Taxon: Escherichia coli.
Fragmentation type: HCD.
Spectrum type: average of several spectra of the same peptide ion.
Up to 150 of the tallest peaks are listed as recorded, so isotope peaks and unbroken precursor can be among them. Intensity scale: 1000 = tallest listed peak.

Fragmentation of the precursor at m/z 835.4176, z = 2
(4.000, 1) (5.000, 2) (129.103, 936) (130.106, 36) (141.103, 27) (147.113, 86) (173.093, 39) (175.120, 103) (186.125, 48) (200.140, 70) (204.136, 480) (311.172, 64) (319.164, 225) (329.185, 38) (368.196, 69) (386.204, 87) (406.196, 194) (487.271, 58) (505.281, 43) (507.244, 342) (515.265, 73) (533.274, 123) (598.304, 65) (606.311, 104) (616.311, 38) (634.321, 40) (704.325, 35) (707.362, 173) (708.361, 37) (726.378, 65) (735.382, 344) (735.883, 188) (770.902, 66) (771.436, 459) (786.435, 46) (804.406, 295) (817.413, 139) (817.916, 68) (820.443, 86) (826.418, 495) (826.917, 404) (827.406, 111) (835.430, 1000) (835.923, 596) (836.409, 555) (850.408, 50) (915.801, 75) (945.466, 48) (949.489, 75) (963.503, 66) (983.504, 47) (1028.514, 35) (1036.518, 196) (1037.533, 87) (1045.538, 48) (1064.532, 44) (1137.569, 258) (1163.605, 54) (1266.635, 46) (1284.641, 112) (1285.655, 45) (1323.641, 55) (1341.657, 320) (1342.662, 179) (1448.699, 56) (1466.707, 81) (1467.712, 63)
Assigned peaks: y1 +K 147.113 | y2 +G 204.136 | y3 +N[Deamidated] 319.164 | y4 +S 406.196 | y5 +T 507.244 | y6 +V 606.311 | y7 +T 707.362 | y8 +I 820.443 | y9 +E 949.489 | y10 +S 1036.518 | y11 +T 1137.569 | y12 +F 1284.641 | y13 +G 1341.657 | y14(2+) +K 735.382 | y15(2+) +A 770.902 | b3 +EAK 329.185 | b4 +G 386.204 | b5 +F 533.274 | b6 +T 634.321 | b8 +SE 850.408 | b10 +IT 1064.532 | b11 +V 1163.605 | b14 +TSN[Deamidated] 1466.707 | y1-H2O 129.103 | y2-H2O 186.125 | y12-H2O 1266.635 | y13-H2O 1323.641 | y14-H2O(2+) 726.378 | b3-H2O 311.172 | b4-H2O 368.196 | b5-H2O 515.265 | b6-H2O 616.311 | b7-NH3 704.325 | b9-H2O 945.466 | b14-H2O 1448.699 | a2 173.093 | a5 505.281 | prec-H2O(2+) 826.418 | prec(2+) 835.430 | int(AK) 200.140 | y1-H2O+i 130.106 | y7+i 708.361 | y14(2+)+i 735.883 | prec-H2O(2+)+i 826.917 | prec-H2O(2+)+2i 827.406 | prec(2+)+i 835.923 | y10+i 1037.533 | y12+i 1285.655 | y13+i 1342.662 | b14+i 1467.712
ID: EAKGFTSEITVTSN[Deamidated]GK
Certainty: near certain, 99%
Modified residues: deamidation on N14
Molecular formula: C71H116N18O28
Theoretical neutral mass: 1668.8206 Da
Bond coverage: 15 of 15
Source protein: Phosphocarrier protein HPr (ptsH, P0AA04)
Residues: 25-40
Residues whose order the peaks leave open: none